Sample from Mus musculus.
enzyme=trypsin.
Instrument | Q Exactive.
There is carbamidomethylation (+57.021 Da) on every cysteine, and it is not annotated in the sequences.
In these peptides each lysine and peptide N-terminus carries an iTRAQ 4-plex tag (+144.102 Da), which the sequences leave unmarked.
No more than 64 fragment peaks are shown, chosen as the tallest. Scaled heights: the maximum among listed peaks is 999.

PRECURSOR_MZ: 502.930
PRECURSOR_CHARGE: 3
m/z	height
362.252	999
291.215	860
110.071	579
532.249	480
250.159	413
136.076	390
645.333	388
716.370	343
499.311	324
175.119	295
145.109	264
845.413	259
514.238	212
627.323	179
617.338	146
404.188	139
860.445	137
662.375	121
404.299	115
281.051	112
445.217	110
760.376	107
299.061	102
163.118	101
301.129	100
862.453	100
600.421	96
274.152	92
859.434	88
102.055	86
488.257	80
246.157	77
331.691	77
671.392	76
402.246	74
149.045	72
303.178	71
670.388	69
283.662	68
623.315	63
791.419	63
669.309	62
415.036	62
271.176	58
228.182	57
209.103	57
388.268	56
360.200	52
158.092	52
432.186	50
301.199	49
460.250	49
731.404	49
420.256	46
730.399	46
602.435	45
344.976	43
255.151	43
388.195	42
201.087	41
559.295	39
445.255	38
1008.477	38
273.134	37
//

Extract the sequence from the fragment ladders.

For precursor m/z 502.930 and charge 3+: neutral mass 1505.768 Da.

The y series goes from the C-terminus, and its starting value is water plus a proton (19.018):
y1 291.215: +272.197 = K(+144.10)
y2 362.252: +71.037 = A
y3 499.311: +137.059 = H
y4 662.375: +163.064 = Y
y5 791.419: +129.044 = E
y6 862.453: +71.034 = A
Step from the last y ion to MH+: 644.32 = residues not identified by this step

We read the b series from the N-terminus, starting from a proton (1.007):
b1 274.152: +273.145 = E with the terminal +144.10
b? 388.195: +114.043 = perhaps N, or G + G
b? 445.217: +57.022 = G
b? 532.249: +87.032 = S
b? 645.333: +113.084 = L/I
b? 716.370: +71.037 = A
b? 845.413: +129.043 = E
b? 1008.477: +163.064 = Y
Last b ion to whole peptide (MH+, less water): 480.29 = residues not identified by this step

These singly charged ions give only part of the sequence: E[gap 114.043]GSLAEYHAK. L is written for L/I.

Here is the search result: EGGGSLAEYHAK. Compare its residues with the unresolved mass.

114.043 Da is GG, whose residues add up to 114.043.
The peptide's calculated mass is 1505.772 Da.

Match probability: 0.99
Interpreted peaks: 102.055 [immonium E], 110.071 [immonium H], 136.076 [immonium Y], 145.109 [tag ion], 201.087 [int AE], 209.103 [int HA], 246.157 [a1], 250.159 [y3 2+], 273.134 [int YH-CO], 274.152 [b1], 291.215 [y1], 301.129 [int YH], 303.178 [a2], 331.691 [y4 2+], 360.200 [a3], 362.252 [y2], 388.195 [b3], 445.217 [b4], 499.311 [y3], 514.238 [b5-H2O], 532.249 [b5], 617.338 [a6], 627.323 [b6-H2O], 645.333 [b6], 662.375 [y4], 716.370 [b7], 791.419 [y5], 845.413 [b8], 862.453 [y6], 1008.477 [b9]